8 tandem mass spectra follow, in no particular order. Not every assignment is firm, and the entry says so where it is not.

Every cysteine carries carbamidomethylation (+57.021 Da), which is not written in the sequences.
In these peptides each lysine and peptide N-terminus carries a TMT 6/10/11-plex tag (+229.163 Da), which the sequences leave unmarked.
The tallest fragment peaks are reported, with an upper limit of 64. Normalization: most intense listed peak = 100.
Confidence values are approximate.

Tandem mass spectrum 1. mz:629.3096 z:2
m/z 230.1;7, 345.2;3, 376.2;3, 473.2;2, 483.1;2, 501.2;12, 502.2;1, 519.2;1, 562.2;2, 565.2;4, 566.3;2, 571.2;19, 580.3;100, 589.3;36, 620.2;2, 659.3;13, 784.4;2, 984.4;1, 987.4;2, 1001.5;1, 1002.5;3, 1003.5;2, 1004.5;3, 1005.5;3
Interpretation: DSS[Phospho]PGEK
Match confidence: 0.80
Could also be: DS[Phospho]SPGEK (confidence 0.20)
What each peak is (best match): 580.3 is parent-H3PO4 2+ | 571.2 is a3 | 659.3 is y4 | 501.2 is b3-H3PO4 | 376.2 is y1 | 345.2 is b1 | 620.2 is parent-H2O 2+ | 784.4 is b6-H3PO4 | 562.2 is y3 | 502.2 is b3-H3PO4 iso1

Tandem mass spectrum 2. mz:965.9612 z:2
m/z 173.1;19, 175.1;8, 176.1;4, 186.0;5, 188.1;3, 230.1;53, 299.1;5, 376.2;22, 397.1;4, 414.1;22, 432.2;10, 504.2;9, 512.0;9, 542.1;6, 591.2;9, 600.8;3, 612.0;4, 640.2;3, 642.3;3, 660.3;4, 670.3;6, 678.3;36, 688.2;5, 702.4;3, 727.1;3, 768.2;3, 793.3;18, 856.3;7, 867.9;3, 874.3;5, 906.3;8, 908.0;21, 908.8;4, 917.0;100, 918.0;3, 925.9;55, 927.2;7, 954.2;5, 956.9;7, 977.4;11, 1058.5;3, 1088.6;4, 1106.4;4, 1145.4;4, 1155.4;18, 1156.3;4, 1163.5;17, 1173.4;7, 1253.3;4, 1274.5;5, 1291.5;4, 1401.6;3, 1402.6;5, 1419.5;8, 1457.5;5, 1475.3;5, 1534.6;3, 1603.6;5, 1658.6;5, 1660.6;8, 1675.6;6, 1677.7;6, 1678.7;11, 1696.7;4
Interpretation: S[Phospho]DQQGEALDSSQK
Match confidence: 0.99
Could also be: nothing close
Molecular formula: C70[13C]8H130N19[15N]2O33P; Explained intensity: 58%; Order taken from the database: none
What each peak is: 917.0 is parent-H3PO4 2+ | 678.3 is y4 | 376.2 is y1 | 414.1 is b2-H3PO4 | 793.3 is y5 | 1155.4 is b9-H3PO4 | 1163.5 is y9 | 977.4 is y7 | 591.2 is y3 | 512.0 is b2 | 504.2 is y2 | 1419.5 is y11 | 906.3 is y6 | 856.3 is b6-H3PO4 | 956.9 is parent-H2O 2+ | 927.2 is b7-H3PO4 | 670.3 is b4-H3PO4 | 542.1 is b3-H3PO4 | 1457.5 is b12-H3PO4 | 1274.5 is y10-NH3 | 1402.6 is y11-NH3 | 954.2 is b6 | 397.1 is b1 | 1106.4 is y8 | 1145.4 is y9-H2O | 1291.5 is y10 | 1253.3 is b9 | 660.3 is y4-H2O | 1088.6 is y8-H2O | 1156.3 is b9-H3PO4 iso1 | 1401.6 is y11-H2O | 768.2 is b4 | 1534.6 is y12 | 640.2 is b3

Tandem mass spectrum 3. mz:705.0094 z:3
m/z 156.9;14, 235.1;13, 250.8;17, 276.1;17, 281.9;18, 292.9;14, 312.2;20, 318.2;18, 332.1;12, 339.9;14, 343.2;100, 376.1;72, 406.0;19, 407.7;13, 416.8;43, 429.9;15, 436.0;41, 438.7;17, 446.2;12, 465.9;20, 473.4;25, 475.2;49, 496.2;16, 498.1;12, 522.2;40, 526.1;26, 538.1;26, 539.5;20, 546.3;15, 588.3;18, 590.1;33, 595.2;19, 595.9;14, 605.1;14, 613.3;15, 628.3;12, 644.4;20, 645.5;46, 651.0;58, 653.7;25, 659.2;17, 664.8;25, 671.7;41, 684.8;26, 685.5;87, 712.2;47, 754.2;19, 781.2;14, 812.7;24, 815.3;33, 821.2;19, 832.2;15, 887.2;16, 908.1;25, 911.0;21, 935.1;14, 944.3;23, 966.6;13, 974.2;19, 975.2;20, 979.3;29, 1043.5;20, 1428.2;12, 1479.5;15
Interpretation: SS[Phospho]VEM[Oxidation]DCFFPLVK
Match confidence: 0.55
Could also be: S[Phospho]SVEM[Oxidation]DCFFPLVK (confidence 0.40)
What each peak is (best match): 343.2 is y4 2+ | 685.5 is y4 | 376.1 is y1 | 475.2 is y2 | 712.2 is b4 | 416.8 is y5 2+ | 815.3 is y11 2+ | 974.2 is b6 | 754.2 is b10-H2O 2+ | 588.3 is y3 | 438.7 is b6-H3PO4 2+ | 628.3 is y8 2+

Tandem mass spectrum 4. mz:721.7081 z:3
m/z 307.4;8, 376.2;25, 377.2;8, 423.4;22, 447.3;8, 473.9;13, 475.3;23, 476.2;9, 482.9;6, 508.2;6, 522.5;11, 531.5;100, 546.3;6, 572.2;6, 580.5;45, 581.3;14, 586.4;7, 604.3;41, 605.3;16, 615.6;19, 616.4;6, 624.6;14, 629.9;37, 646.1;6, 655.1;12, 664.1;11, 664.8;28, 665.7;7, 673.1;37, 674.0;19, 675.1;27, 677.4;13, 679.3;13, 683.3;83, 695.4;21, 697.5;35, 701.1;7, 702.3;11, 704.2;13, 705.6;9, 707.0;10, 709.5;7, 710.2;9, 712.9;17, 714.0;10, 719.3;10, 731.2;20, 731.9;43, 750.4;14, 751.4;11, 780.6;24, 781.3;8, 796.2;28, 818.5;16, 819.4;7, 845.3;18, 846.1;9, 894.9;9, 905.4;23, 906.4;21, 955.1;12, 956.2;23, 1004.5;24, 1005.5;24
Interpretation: GGIRYS[Phospho]TDVSVDEVK
Match confidence: 0.85
Could also be: GGIRYST[Phospho]DVSVDEVK (confidence 0.15)
Molecular formula: C85[13C]8H154N21[15N]2O33P; Explained intensity: 43%; Order taken from the database: G1-R4, Y5-D8
What each peak is (best match): 531.5 is b8-H3PO4 2+ | 580.5 is b8 2+ | 604.3 is y3 | 629.9 is b9 2+ | 673.1 is b10 2+ | 376.2 is y1 | 780.6 is b12 2+ | 1004.5 is y7 | 475.3 is y2 | 905.4 is y6 | 423.4 is b6-H3PO4 2+ | 605.3 is y3 iso1 | 818.5 is y5 | 624.6 is b10-H3PO4 2+ | 473.9 is b7-H3PO4 2+ | 702.3 is y4-NH3 | 719.3 is y4 | 476.2 is y2 iso1 | 307.4 is b4 2+ | 377.2 is y1 iso1 | 819.4 is y5 iso1 | 586.4 is y3-H2O

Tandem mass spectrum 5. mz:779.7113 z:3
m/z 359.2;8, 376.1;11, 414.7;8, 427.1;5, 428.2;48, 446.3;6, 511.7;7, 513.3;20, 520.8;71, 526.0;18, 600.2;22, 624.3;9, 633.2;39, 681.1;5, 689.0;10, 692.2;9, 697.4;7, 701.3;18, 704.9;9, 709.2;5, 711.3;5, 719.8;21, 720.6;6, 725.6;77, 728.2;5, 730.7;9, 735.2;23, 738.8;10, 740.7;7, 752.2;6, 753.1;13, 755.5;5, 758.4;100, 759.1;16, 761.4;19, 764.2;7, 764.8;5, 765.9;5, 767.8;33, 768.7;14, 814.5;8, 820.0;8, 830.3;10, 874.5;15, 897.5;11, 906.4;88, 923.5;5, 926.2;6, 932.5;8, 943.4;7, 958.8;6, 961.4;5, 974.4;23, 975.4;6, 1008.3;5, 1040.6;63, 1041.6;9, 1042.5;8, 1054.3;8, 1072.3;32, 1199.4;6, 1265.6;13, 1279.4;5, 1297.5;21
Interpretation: ES[Phospho]PSSM[Oxidation]QPQPLETSHK
Match confidence: 0.95
Could also be: nothing close
Molecular formula: C90[13C]8H160N23[15N]2O36PS; Explained intensity: 53%; Order taken from the database: E1-S2, P3-S4, S5-M6, P8-Q9, T13-S14
What each peak is: 906.4 is y14 2+ | 520.8 is y7 2+ | 1040.6 is y7 | 428.2 is b2-H3PO4 | 633.2 is y9 2+ | 1072.3 is b7 | 974.4 is b7-H3PO4 | 600.2 is y3 or b9-H3PO4 2+ | 1297.5 is b9 | 513.3 is y2 | 526.0 is b2 | 701.3 is y4 | 1265.6 is y9 | 376.1 is y1 | 897.5 is y14-H2O 2+ | 830.3 is y5 | 692.2 is b4-H2O | 624.3 is y9-H2O 2+ | 1041.6 is y7 iso1 | 814.5 is y12 2+ | 1054.3 is b7-H2O | 932.5 is b15-H3PO4 2+ | 943.4 is y6 | 697.4 is y10 2+ | 975.4 is b7-H3PO4 iso1 | 1199.4 is b9-H3PO4

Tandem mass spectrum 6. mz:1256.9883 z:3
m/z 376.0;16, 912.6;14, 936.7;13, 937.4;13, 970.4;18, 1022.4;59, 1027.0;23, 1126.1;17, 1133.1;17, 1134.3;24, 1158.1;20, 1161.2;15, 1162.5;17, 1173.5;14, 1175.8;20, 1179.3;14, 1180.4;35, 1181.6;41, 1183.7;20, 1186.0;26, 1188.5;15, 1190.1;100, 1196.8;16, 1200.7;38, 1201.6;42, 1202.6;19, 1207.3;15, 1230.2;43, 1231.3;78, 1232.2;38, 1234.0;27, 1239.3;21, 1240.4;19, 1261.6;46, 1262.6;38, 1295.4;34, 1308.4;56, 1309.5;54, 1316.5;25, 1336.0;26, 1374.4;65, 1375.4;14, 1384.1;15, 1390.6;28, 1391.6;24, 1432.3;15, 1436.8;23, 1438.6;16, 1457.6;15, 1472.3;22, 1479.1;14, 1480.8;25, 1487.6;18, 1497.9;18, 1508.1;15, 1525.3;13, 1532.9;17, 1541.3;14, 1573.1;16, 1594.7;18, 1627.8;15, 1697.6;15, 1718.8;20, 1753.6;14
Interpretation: unidentified

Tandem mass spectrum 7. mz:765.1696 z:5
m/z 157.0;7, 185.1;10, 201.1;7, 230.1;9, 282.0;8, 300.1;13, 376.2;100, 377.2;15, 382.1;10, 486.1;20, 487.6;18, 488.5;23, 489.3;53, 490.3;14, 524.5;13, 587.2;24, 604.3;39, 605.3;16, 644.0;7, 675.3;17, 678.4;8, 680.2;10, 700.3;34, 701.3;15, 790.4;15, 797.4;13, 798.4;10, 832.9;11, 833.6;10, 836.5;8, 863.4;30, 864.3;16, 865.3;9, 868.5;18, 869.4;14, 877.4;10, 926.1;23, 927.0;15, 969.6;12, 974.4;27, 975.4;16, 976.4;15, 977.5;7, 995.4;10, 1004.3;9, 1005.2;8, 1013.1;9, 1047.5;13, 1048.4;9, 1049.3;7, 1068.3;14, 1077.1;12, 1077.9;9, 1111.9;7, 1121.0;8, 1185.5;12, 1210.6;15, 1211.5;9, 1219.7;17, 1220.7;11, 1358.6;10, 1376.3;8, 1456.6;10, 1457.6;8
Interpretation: ELDLYLAYFVHAADSSQSES[Phospho]PSQPSDADIK
Match confidence: 0.85
Could also be: ELDLYLAYFVHAADSSQS[Phospho]ESPSQPSDADIK (confidence 0.05)
Molecular formula: C160[13C]8H256N37[15N]2O60P; Explained intensity: 68%; Order taken from the database: E1-D3, L6-A7, F9-V10, P21-Q23
What each peak is (best match): 376.2 is y1 | 489.3 is y2 | 604.3 is y3 | 700.3 is b4 | 863.4 is b5 | 974.4 is y7 | 587.2 is b3 | 926.1 is b14 2+ | 487.6 is y7 2+ | 868.5 is b13 2+ | 675.3 is y4 | 1219.7 is b20-H3PO4 2+ | 605.3 is y3 iso1 | 864.3 is b5 iso1 | 975.4 is y7 iso1 | 377.2 is y1 iso1 | 1210.6 is b8 | 790.4 is y5 | 701.3 is b4 iso1 | 490.3 is y2 iso1 | 797.4 is b11 2+ | 1047.5 is b7 | 1077.1 is b17 2+ | 969.6 is b15 2+ | 1185.5 is b19 2+ | 832.9 is b12 2+ | 1456.6 is b10 | 877.4 is y6 | 1048.4 is b7 iso1 | 1013.1 is b16 2+ | 1211.5 is b8 iso1 | 1457.6 is b10 iso1 | 678.4 is y11-H3PO4 2+ | 1121.0 is b18 2+ | 644.0 is y10 2+

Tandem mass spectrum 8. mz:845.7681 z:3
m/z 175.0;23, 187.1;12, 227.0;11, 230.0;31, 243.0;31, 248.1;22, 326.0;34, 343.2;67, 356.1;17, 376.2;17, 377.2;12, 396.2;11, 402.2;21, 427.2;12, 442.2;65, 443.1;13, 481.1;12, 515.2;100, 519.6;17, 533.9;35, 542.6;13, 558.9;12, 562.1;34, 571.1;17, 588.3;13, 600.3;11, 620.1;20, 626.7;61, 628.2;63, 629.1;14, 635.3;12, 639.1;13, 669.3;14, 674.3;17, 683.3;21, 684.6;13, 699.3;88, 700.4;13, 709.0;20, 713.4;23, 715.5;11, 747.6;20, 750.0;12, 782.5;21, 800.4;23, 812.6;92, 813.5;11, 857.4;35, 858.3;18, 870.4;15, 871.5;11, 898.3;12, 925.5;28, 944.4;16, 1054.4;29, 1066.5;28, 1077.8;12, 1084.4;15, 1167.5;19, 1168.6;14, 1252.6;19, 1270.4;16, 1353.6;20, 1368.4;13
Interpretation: TALPTSGSS[Phospho]AGELELLAGEVPAR
Match confidence: 0.85
Could also be: TALPTSGS[Phospho]SAGELELLAGEVPAR (confidence 0.15)
Molecular formula: C103[13C]4H181N27[15N]O40P; Explained intensity: 50%; Order taken from the database: T1-A2, P4-T5, S9-A10, G18-E19, P21-A22
What each peak is (best match): 515.2 is b3 | 699.3 is y7 | 343.2 is y3 | 442.2 is y4 | 628.2 is y6 | 857.4 is b7 | 1054.4 is y10 | 925.5 is y9 | 800.4 is b6 | 713.4 is b5 | 175.0 is y1 | 402.2 is b2 | 1353.6 is y13 | 620.1 is b11 2+ | 1167.5 is y11 | 858.3 is b7 iso1 | 571.1 is y5 or b11-H3PO4 2+ | 944.4 is b8 | 870.4 is b16-H3PO4 2+ | 1084.4 is b10-H3PO4 | 1168.6 is y11 iso1 | 629.1 is y6 iso1 | 684.6 is b12 2+ | 1368.4 is b12 | 443.1 is y4 iso1 | 700.4 is y7 iso1

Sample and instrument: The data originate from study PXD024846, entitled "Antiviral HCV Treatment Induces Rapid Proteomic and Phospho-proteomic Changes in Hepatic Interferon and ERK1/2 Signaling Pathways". The sample under study is from Homo sapiens. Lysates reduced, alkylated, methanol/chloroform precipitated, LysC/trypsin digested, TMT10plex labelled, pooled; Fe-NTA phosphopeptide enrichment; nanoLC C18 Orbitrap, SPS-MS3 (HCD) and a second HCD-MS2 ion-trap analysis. Instrument of acquisition: Orbitrap Fusion. Expect fragment mass errors of up to 0.5 m/z.